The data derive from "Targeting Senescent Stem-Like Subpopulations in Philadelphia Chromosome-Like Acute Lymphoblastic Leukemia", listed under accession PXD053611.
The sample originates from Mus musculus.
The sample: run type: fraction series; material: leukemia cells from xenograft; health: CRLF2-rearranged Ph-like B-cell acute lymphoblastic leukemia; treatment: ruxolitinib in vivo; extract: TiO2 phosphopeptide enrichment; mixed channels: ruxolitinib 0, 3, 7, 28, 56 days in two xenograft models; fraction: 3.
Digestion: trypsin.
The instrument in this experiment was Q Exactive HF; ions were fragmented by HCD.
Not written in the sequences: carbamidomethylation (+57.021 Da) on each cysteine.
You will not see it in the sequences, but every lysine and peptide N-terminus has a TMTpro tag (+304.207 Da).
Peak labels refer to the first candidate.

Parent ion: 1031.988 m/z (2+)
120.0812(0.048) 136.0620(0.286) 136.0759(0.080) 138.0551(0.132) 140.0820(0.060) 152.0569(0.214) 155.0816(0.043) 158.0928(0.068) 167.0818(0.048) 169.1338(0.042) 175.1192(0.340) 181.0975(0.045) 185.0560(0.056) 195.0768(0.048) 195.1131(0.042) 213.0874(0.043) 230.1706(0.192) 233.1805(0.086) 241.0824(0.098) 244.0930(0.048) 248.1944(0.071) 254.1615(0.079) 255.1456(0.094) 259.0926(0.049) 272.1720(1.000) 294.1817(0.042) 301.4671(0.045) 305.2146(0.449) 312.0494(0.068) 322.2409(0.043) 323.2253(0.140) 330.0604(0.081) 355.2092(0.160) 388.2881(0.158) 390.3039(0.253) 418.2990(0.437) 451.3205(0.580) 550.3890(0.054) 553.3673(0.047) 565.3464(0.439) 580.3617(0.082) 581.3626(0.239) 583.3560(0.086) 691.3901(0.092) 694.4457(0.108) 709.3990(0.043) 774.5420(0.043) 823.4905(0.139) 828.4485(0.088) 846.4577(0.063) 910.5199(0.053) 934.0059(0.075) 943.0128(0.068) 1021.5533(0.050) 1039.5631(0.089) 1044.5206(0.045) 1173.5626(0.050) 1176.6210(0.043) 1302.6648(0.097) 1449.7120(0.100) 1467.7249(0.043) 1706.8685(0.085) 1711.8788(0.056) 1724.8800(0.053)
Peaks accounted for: 175.1192 -> y1, 272.1720 -> y2, 418.2990 -> b1, 581.3626 -> b2, 694.4457 -> b3, 823.4905 -> b4, 910.5199 -> b5, 1039.5631 -> b6, 1176.6210 -> b7, 158.0928 -> y1-NH3, 254.1615 -> y2-H2O, 255.1456 -> y2-NH3, 355.2092 -> y3-H3PO4, 565.3464 -> y5-H3PO4, 1021.5533 -> b6-H2O, 1302.6648 -> b9-H3PO4, 390.3039 -> a1, 553.3673 -> a2, 136.0759 -> Imm-Y, 305.2146 -> cleaved tag
Candidates, best first:
* IYLESEHGS[Phospho]PLT[Phospho]PR [98%]
Theoretical neutral mass: 2061.9498 Da | Matched intensity: 52% | Cleavages seen: 9 of 13 | Organism: Mus musculus | Observed mass: 2061.961 Da